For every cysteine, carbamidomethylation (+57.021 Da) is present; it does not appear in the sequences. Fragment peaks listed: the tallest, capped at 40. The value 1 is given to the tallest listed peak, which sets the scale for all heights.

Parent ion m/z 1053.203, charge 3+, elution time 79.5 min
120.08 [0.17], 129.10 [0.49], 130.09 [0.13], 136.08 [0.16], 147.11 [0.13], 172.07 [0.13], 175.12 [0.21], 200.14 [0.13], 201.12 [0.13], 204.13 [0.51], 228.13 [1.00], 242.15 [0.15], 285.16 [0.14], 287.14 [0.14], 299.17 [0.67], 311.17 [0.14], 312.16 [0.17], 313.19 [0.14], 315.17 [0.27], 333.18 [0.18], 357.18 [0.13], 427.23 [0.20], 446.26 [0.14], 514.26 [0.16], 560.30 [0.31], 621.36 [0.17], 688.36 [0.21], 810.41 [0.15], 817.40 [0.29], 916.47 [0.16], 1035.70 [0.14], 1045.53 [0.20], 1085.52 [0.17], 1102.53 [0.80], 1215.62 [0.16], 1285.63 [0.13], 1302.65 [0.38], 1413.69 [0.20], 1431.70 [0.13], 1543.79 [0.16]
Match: [+43.0058]-AIAQSQSVQESLESLLQSIGEVEQNLEGK
Chance of being right: 0.99
Other possibilities: none
Modified residues: carbamylation on the N-terminus
Molecular formula: C132H221N37O52
Calculated monoisotopic mass: 3156.5786 Da
Intensity explained: 82%
Bonds covered: 18 of 28
Protein: Microtubule-actin cross-linking factor 1, isoforms 1/2/3/4/5 (MACF1, Q9UPN3)
Protein positions: 4110-4138
Protein's organism: Homo sapiens
Measured neutral mass: 3156.587 Da
Explained peaks: 228.13 is b2, 1102.53 is y10, 299.17 is b3, 204.13 is y2, 129.10 is y1-H2O, 1302.65 is y12, 560.30 is y5, 817.40 is y7, 315.17 is y3-H2O, 688.36 is y6, 427.23 is b4, 1413.69 is y13-NH3, 333.18 is y3, 1085.52 is b10, 1215.62 is y11, 916.47 is y8, 514.26 is b5, 1543.79 is y14, 810.41 is b8-H2O, 242.15 is int LQ, 446.26 is y4, 313.19 is int IAQ, 287.14 is int AQS, 130.09 is y1-NH3, 200.14 is a2, 1285.63 is b12, 357.18 is int VQE, 201.12 is int SL, 147.11 is y1

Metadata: In terms of species, the sample is from Homo sapiens. Sample conditions: clinical group: histologically normal; time: adult; material: natural killer cells; extract: basic reversed-phase peptide fractionation; method: basic reversed-phase fractionation, LTQ Orbitrap Elite; fraction: 26. For digestion, trypsin was used. Ions fragmented via HCD.